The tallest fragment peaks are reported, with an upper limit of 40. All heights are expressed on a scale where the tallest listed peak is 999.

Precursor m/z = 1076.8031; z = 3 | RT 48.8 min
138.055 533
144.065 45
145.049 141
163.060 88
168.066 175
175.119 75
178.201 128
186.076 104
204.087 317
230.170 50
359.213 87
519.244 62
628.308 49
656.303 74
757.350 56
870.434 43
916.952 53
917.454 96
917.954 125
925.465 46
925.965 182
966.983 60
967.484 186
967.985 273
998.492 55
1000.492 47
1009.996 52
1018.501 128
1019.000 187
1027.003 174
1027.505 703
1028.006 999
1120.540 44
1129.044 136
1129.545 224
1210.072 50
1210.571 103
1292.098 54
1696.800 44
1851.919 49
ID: [+229.1629]-EC[+57.0215]HTIQN[+1378.4757]YTLWR
Chance of being right: 90%
Error: -0.8 ppm; Intensity explained: 32%; Bonds covered: 7 of 11; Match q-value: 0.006
Explained peaks: oxonium HexNAc fragment 138.055 | oxonium HexNAc fragment 144.065 | oxonium HexNAc-2H2O 168.066 | y1+ 175.119 | oxonium HexNAc-H2O 186.076 | oxonium HexNAc 204.087 | tag ion 230.170 | b1+ 359.213 | b2+ 519.244 | a3+ 628.308 | b3+ 656.303 | b4+ 757.350 | b5+ 870.434 | Y0++ 925.465 | b6+ 998.492 | Y1++ 1027.003

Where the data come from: The sample was obtained from Mus musculus. Digestion protease: trypsin. Peptides were fragmented with HCD and the spectra were recorded on Orbitrap Fusion Lumos.